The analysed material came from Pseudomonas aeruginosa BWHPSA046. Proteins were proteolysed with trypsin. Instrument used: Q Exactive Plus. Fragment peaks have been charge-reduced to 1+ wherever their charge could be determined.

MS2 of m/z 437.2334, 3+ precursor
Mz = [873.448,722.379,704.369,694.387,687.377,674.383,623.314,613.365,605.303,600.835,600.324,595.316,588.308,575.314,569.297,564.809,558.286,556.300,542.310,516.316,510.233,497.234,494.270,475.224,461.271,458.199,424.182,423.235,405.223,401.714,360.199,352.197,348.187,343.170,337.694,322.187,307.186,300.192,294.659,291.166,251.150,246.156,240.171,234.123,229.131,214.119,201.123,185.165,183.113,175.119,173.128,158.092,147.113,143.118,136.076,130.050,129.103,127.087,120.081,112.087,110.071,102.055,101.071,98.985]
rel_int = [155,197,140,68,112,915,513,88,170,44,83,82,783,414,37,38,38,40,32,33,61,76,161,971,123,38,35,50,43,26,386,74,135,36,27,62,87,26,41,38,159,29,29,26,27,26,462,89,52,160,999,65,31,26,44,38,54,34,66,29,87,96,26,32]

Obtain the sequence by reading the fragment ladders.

The 3+ precursor ion, m/z 437.2334, has neutral mass 1308.678 Da.

y series | from C-terminus | start H2O + H+ (19.018):
y1 175.119: +156.101 = R
y2 246.156: +71.037 = A
y3 360.199: +114.043 = N
y4 475.224: +115.025 = D
y5 588.308: +113.084 = L/I
y6 687.377: +99.069 = V
What is left from the last y ion to MH+: 622.31 = an unread stretch

b ions in order from the N-terminus, measured from a proton (1.007):
b2 251.150: +250.143 = a gap consistent with H + L/I
b3 352.197: +101.047 = T
b4 423.235: +71.038 = A
b5 494.270: +71.035 = A
b6 623.314: +129.044 = E
b7 722.379: +99.065 = V

That gives <250.143>TAAEVLDNAR; these steps do not settle the rest. Mass does not tell L from I, so L stands for either.

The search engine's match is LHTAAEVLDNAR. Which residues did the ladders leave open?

- LH: calculated 250.143, observed 250.143
Calculated mass 1308.679 Da; observed 1308.678 Da.

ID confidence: 0.99
Marked peaks:
175.119 y1
246.156 y2
360.199 y3
475.224 y4
588.308 y5
294.659 y5^2
687.377 y6
251.150 b2
352.197 b3
423.235 b4
494.270 b5
623.314 b6
722.379 b7
158.092 y1-17
229.131 y2-17
343.170 y3-17
458.199 y4-17
405.223 b4-18
605.303 b6-18
704.369 b7-18
595.316 a6
694.387 a7
102.055 imm(E)
110.071 imm(H)
112.087 imm(R-17)